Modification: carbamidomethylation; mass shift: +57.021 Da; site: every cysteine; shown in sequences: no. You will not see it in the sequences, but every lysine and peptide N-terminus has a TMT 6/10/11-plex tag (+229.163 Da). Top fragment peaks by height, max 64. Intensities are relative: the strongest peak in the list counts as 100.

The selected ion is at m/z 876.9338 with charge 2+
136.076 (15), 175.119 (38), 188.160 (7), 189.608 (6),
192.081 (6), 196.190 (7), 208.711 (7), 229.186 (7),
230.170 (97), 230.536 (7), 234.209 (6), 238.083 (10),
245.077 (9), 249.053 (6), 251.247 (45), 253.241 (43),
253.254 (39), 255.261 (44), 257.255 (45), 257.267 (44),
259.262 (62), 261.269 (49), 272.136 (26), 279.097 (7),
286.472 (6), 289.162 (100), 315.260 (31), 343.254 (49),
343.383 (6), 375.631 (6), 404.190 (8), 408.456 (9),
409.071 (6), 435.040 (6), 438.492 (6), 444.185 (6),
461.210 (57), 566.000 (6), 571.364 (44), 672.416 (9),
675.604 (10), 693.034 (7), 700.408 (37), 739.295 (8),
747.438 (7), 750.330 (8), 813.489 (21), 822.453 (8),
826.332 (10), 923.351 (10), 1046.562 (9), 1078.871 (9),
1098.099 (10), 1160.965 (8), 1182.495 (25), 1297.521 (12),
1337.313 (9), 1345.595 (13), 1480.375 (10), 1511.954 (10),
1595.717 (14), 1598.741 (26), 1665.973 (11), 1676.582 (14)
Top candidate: LIDELNSYDGDNR, probability 99%
Calculated monoisotopic mass: 1751.8529 Da
Bonds covered: 11 of 12
From protein: CD109 antigen (MGAL_10B009140, A0A8B6GYA0)
Organism: Mytilus galloprovincialis
Residues the ladder does not order: Y8-D9
What each peak is: 136.076 = immonium Y, 175.119 = y1, 230.170 = whole tag, 272.136 = y2-NH3, 289.162 = y2, 315.260 = a1, 343.254 = b1, 404.190 = y3, 444.185 = y4-NH3, 461.210 = y4, 571.364 = b3, 672.416 = a4, 700.408 = b4, 739.295 = y6, 813.489 = b5, 826.332 = y7, 923.351 = y8-NH3, 1182.495 = y10, 1297.521 = y11

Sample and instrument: The analysed material came from Mytilus galloprovincialis. Conditions of this sample: material: oocytes; multiplexed conditions: seawater control, DMSO 1.5 M, ethylene glycol 1.5 M, each cryoprotectant with flash freezing or monitored slow freezing; fraction: 1. The peptides result from digestion with trypsin. Instrument: LTQ Orbitrap Elite.